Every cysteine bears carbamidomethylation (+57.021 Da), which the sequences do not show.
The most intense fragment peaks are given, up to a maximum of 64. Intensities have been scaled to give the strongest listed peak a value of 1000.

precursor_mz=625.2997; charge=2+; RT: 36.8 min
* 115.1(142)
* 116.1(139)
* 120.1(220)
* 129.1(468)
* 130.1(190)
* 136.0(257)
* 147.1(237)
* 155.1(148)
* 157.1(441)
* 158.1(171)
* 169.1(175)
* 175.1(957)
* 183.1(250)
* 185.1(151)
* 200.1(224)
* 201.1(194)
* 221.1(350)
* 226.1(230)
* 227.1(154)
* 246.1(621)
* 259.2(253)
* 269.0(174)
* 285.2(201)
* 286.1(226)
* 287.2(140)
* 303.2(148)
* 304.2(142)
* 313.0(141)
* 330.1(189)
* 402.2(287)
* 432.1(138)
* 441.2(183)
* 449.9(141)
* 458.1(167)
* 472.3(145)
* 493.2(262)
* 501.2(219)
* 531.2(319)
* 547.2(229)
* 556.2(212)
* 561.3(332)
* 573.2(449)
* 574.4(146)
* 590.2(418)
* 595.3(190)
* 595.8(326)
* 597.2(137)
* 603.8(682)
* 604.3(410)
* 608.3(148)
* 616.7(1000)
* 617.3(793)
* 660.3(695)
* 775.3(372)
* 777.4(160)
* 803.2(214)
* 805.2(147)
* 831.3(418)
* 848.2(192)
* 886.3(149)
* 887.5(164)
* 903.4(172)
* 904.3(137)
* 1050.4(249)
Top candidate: (carb)-RFQDEEVQR
Confidence in the match: 90%
Lower-ranked matches: none
Formula: C51H80N18O19
Monoisotopic mass: 1248.5847 Da
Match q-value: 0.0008
Observed mass: 1248.585 Da
Residues whose order the peaks leave open: none
Ions assigned: 175.1 = y1, 303.2 = y2, 402.2 = y3, 531.2 = y4, 660.3 = y5, 775.3 = y6, 903.4 = y7, 1050.4 = y8, 200.1 = b1, 590.2 = b4, 848.2 = b6, 157.1 = y1-H2O, 285.2 = y2-H2O, 286.1 = y2-NH3, 886.3 = y7-NH3, 330.1 = b2-NH3, 458.1 = b3-NH3, 573.2 = b4-NH3, 831.3 = b6-NH3, 616.7 = p-H2O^2, 617.3 = p-NH3^2, 120.1 = immonium F

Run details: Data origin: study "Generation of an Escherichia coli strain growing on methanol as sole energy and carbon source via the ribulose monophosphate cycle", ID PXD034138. Species sampled: Escherichia coli. The sample: material: cells. Enzyme: trypsin. Note that the instrument was Orbitrap Fusion Lumos. Low-resolution MS/MS; allow 0.5 m/z on fragment masses.